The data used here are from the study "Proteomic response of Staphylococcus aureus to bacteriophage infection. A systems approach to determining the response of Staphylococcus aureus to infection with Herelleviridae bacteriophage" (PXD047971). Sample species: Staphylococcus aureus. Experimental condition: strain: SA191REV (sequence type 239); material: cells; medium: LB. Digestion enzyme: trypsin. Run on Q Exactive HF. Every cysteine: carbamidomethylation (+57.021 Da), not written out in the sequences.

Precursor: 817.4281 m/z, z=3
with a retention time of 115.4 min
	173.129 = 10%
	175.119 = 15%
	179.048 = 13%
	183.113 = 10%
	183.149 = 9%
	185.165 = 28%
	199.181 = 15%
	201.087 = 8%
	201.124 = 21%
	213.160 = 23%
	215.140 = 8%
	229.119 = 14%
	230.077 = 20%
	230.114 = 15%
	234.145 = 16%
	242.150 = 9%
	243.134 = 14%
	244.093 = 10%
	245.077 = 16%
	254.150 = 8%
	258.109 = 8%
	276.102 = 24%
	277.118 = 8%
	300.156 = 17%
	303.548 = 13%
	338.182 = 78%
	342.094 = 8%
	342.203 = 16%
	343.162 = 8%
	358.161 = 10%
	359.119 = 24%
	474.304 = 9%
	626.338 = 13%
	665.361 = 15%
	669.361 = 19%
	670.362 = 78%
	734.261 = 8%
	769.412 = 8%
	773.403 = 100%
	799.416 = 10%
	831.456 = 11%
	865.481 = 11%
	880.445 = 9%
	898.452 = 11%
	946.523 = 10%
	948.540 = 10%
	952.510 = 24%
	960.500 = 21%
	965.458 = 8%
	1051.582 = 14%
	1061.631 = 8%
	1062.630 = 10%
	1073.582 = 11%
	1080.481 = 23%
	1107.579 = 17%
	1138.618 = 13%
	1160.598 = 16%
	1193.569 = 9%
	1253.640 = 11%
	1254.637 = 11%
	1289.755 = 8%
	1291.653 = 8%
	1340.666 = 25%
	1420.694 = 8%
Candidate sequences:
#1 QLVDEIAEVLSN[Deamidated]SVSTVIVDYR [very high, 98%]
Modified residues: deamidation on N12; Chemical formula: C107H176N26O39; Theoretical neutral mass: 2449.2588 Da; Precursor error: +1.5 ppm; Cleavages seen: 12 of 21; Protein match: Large ribosomal subunit protein uL10 (rplJ, P66048); Taxon: Staphylococcus aureus; Neutral mass: 2449.262 Da; Stretches of unproven order: Q1-L2, V3-A7, V9-L10, T16-V17, I18-D20
Labelled peaks: [(175.119, "y1"), (338.182, "y2"), (665.361, "y5"), (865.481, "y7"), (952.510, "y8"), (1051.582, "y9"), (1138.618, "y10"), (1253.640, "y11"), (1340.666, "y12"), (242.150, "b2"), (769.412, "b7"), (898.452, "b8"), (880.445, "b8-H2O"), (300.156, "internal AEV"), (342.203, "internal EVL"), (358.161, "internal DEI"), (1254.637, "y11 isotope")]